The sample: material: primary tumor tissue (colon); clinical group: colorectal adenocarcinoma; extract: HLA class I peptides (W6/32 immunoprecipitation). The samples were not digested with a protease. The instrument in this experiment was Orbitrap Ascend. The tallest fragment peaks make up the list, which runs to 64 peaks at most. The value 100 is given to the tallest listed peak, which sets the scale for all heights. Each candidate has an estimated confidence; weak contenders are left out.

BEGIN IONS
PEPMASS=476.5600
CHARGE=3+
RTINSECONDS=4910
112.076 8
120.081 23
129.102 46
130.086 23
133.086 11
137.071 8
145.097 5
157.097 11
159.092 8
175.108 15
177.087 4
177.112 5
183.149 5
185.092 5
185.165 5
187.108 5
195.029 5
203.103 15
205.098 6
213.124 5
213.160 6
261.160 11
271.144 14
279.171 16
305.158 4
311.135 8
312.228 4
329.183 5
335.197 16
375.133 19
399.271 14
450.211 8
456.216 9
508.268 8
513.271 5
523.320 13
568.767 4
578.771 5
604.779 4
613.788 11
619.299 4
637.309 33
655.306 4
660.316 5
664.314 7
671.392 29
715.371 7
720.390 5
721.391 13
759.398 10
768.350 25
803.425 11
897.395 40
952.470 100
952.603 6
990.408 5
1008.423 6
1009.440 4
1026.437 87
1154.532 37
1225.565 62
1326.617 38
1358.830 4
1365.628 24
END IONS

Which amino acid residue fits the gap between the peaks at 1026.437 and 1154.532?
A gap of 128.095 fits lysine (K), residue mass 128.095.

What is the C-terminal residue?
Residue: tryptophan (W).

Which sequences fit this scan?
1. TTAKEEMERFW (high)

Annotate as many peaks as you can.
{"120.081": "immonium F", "159.092": "immonium W", "175.108": "a_2+", "185.092": "b_2-H2O+", "203.103": "b_2+", "205.098": "y_1+", "329.183": "AKE internal", "508.268": "y_3+", "513.271": "b_5-H2O+", "568.767": "y_8-H2O++", "604.779": "y_9-NH3++", "619.299": "y_4-H2O+", "637.309": "y_4+", "660.316": "b_6+", "768.350": "y_5+", "897.395": "y_6+", "1008.423": "y_7-H2O+", "1026.437": "y_7+", "1154.532": "y_8+", "1225.565": "y_9+", "1326.617": "y_10+"}